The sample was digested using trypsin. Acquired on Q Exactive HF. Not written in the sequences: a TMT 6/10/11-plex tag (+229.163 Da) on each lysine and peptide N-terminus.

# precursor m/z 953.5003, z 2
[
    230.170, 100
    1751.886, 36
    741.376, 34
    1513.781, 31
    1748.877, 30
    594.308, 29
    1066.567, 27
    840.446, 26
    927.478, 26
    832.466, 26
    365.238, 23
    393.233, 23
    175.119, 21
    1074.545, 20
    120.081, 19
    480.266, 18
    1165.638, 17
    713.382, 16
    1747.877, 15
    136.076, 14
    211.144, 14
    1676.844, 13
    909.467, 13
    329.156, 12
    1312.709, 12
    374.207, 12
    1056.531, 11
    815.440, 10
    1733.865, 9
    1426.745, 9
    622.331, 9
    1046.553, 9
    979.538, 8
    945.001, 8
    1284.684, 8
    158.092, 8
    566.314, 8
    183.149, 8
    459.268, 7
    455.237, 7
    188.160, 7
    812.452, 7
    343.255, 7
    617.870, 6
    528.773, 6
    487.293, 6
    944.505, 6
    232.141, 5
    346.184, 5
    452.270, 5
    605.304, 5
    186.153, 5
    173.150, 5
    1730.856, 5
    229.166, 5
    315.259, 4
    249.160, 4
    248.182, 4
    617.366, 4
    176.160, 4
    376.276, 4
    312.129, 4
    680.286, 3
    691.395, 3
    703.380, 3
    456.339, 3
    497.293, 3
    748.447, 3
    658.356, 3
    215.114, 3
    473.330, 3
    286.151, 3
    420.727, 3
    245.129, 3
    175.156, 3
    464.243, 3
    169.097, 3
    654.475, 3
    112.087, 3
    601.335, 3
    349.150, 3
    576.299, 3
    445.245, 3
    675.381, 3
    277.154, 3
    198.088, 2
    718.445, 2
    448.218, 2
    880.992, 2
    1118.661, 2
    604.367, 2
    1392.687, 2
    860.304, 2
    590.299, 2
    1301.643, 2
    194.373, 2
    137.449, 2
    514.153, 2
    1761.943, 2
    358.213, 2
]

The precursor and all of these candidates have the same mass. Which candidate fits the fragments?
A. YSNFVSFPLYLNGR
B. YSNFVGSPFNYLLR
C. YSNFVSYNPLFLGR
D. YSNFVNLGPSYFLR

A, peptide YSNFVSFPLYLNGR.

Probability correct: 0.99
Interpreted peaks: y1 +R = 175.119; y2 +G = 232.141; y3 +N = 346.184; y4 +L = 459.268; y5 +Y = 622.331; y7 +PL = 832.466; y8 +F = 979.538; y9 +S = 1066.567; y10 +V = 1165.638; y11 +F = 1312.709; y12 +N = 1426.745; y13 +S = 1513.781; b1 +Y = 393.233; b2 +S = 480.266; b3 +N = 594.308; b4 +F = 741.376; b5 +V = 840.446; b6 +S = 927.478; b7 +F = 1074.545; b9 +PL = 1284.684; y1-NH3 = 158.092; y2-NH3 = 215.114; y3-NH3 = 329.156; y5-NH3 = 605.304; y7-NH3 = 815.440; b3-H2O = 576.299; b6-H2O = 909.467; b7-H2O = 1056.531; a1 = 365.238; a2 = 452.270; a3 = 566.314; a4 = 713.382; a5 = 812.452; a7 = 1046.553; p-H2O²⁺ = 944.505; p-NH3²⁺ = 945.001; internal-PL-CO = 183.149; internal-PL = 211.144; internal-FP = 245.129; internal-LY-CO = 249.160; internal-LY = 277.154; internal-SNF = 349.150; internal-FPL = 358.213; internal-PLY = 374.207; internal-SFPL = 445.245; internal-SNFV = 448.218; internal-PLYL = 487.293; internal-PLYLN = 601.335; internal-PLYLNG = 658.356; imm(R-NH3) = 112.087; imm(F) = 120.081; imm(Y) = 136.076; cleaved tag = 230.170